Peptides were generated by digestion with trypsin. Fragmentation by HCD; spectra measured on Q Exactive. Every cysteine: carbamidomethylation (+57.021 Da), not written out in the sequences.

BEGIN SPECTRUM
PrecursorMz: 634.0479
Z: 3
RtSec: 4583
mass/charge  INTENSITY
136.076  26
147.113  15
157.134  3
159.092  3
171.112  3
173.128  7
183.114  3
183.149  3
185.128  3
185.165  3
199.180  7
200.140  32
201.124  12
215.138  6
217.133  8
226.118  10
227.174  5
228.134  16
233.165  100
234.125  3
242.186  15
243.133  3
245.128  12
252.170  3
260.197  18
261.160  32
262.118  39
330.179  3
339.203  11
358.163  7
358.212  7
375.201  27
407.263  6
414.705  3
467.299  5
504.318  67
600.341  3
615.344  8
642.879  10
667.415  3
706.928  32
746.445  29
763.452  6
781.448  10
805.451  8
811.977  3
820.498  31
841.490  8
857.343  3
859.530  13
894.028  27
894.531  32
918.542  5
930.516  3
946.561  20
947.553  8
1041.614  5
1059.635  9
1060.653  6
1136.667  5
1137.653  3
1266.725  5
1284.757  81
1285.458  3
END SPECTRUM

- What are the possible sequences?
  IFNIKPQLSLLEPFLK
Confidence: confident

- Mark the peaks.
  147.11: y1+, 173.13: int(LS-CO), 183.11: int(LS-H2O), 199.18: int(LL-CO), 200.14: int(NI-CO), 201.12: int(LS), 215.14: int(LE-CO), 217.13: int(PF-CO), 226.12: int(PQ), 227.17: int(LL), 228.13: int(NI), 233.17: a2+, 234.13: int(FN-CO), 242.19: y2-H2O+, 243.13: int(LE), 245.13: int(PF), 260.20: y2+, 261.16: b2+, 262.12: int(FN), 339.20: int(PQL), 358.21: int(PFL), 375.20: b3+, 407.26: y3+, 467.30: int(IKPQ), 504.32: y4+, 615.34: y5-H2O+, 642.88: y11++, 706.93: y12++, 746.45: y6+, 811.98: b14-H2O++, 820.50: y14++, 841.49: b7+, 859.53: y7+, 894.03: y15++, 894.53: y15++ iso1, 946.56: y8+, 1041.61: b9+, 1059.64: y9+, 1284.76: y11+

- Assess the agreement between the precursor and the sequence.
  Theoretical m/z 634.0484; mass error -0.8 ppm.

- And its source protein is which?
  MMS19 nucleotide excision repair protein (PSYICH_LOCUS12695, A0A9P0GI09), residues 499 to 514.

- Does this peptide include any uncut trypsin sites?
  No missed sites.

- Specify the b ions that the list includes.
  b2, b3, b7 and b9.